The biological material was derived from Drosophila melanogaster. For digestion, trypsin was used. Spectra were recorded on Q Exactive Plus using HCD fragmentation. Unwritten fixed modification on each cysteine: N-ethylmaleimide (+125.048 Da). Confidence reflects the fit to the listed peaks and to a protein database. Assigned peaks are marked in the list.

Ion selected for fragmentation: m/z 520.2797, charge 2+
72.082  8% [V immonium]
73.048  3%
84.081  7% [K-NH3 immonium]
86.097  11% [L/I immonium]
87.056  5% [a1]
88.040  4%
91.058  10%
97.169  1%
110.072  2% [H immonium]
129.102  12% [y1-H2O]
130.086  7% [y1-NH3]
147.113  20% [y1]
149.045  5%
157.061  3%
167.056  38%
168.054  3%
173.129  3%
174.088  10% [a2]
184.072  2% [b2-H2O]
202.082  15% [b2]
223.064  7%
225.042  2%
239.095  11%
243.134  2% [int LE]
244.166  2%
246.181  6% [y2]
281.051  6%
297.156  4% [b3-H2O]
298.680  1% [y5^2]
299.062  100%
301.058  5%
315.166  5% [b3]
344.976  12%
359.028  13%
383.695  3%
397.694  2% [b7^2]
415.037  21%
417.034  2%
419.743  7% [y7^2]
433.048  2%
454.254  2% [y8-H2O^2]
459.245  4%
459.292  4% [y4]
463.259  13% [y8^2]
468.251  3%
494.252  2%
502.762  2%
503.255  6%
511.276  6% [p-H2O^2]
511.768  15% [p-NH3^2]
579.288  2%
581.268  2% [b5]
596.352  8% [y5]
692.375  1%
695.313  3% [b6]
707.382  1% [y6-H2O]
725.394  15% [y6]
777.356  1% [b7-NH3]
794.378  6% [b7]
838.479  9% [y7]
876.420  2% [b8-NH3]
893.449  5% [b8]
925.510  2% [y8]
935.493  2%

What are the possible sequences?
* NSLEHNVVK | 99%

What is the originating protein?
Unconventional myosin IC (Myo61F, Q23979), residues 998 to 1006 (not unique: other genes encoding it, 1).

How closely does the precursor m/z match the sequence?
The error is -0.9 ppm relative to the theoretical m/z of 520.2802.